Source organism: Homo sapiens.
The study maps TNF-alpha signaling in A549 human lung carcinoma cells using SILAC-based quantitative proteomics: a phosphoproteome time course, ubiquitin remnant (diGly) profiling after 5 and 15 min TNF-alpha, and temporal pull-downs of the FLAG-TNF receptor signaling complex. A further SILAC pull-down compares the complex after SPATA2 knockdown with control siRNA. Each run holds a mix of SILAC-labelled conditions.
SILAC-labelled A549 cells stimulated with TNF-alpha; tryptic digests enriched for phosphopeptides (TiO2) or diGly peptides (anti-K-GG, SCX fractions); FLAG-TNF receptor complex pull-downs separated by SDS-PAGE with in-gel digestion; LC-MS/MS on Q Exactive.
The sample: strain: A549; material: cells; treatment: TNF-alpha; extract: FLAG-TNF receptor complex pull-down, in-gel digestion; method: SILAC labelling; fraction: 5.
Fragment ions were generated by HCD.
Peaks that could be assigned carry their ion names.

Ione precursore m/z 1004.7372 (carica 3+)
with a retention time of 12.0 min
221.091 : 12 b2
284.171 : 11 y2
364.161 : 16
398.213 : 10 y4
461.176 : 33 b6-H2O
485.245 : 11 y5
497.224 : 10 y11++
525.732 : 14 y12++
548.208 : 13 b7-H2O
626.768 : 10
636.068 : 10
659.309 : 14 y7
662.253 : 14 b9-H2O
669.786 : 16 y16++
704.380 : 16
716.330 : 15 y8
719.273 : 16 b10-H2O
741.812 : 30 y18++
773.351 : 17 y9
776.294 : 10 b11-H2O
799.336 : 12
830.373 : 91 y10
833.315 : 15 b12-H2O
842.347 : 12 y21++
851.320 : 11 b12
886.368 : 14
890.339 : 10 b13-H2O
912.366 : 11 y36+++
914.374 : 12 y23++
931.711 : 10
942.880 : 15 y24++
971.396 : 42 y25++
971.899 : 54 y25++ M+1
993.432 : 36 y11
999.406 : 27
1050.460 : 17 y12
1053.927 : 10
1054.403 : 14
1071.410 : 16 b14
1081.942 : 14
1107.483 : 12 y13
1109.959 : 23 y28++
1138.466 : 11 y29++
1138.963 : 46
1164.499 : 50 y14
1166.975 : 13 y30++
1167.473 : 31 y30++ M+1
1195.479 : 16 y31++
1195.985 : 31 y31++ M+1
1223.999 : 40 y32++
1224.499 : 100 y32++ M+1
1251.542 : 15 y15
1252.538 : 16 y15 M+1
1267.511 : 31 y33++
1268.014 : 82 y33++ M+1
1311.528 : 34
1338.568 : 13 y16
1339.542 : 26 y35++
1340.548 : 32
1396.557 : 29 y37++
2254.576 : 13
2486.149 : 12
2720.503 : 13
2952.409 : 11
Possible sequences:
#1 GYGGGSSGGGGGGYGGGSSGGGSSSGGGYGGGSSSGGHK (99%)
Modifications: none; Molecular formula: C117H170N42O53; Bonds covered: 28 of 38; Protein: Keratin, type I cytoskeletal 10 (KRT10, P13645); Position in protein: 529-567; Observed mass: 3011.190 Da; Residues the ladder does not order: G1-Y2, G5-S6, G13-Y14, G17-S18, S19-G21, G22-S23, H38-K39